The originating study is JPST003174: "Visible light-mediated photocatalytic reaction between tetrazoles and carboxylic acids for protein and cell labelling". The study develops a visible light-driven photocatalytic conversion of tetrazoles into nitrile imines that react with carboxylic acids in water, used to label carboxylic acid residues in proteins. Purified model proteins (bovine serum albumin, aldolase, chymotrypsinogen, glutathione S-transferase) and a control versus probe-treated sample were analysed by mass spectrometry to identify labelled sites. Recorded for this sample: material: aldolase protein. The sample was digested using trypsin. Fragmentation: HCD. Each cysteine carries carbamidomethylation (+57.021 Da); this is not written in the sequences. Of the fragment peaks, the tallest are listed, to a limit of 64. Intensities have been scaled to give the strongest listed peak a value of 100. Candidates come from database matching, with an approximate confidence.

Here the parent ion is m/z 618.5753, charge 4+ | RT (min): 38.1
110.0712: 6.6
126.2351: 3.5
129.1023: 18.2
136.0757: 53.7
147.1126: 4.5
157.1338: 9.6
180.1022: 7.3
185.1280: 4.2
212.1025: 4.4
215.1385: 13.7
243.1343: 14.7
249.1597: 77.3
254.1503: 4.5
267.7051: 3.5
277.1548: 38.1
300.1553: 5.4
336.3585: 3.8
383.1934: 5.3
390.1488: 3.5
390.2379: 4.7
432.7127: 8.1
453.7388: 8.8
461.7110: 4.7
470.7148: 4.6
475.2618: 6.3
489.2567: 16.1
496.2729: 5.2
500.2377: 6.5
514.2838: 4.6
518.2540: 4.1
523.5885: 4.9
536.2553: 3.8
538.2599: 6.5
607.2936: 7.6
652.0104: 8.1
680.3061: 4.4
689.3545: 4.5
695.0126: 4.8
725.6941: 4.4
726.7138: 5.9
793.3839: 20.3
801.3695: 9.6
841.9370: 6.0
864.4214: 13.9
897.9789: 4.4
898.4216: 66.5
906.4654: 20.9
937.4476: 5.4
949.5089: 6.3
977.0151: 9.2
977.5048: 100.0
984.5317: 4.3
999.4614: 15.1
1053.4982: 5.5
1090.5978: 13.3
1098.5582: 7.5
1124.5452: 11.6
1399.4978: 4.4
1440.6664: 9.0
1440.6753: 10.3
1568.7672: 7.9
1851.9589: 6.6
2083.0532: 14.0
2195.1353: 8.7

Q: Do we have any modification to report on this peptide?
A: No, there is none to report.

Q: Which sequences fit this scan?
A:
- IYLEGTLLKPNMVTPGHACTQK	very high

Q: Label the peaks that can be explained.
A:
H immonium	110.07
y1-H2O	129.10
Y immonium	136.08
y1	147.11
y3-NH3^2+	180.10
internal-PN	212.10
internal-TL	215.14
internal-LE	243.13
a2	249.16
b2	277.15
internal-LEG	300.16
b3	390.24
y9^2+	500.24
y14^3+	523.59
y4	536.26
y5	607.29
y7	801.37
y16^2+	897.98
y8	898.42
y18^2+	977.02
y9	999.46
y13	1440.68
y14	1568.77
y20	2195.14

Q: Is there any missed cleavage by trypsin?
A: No missed cleavages.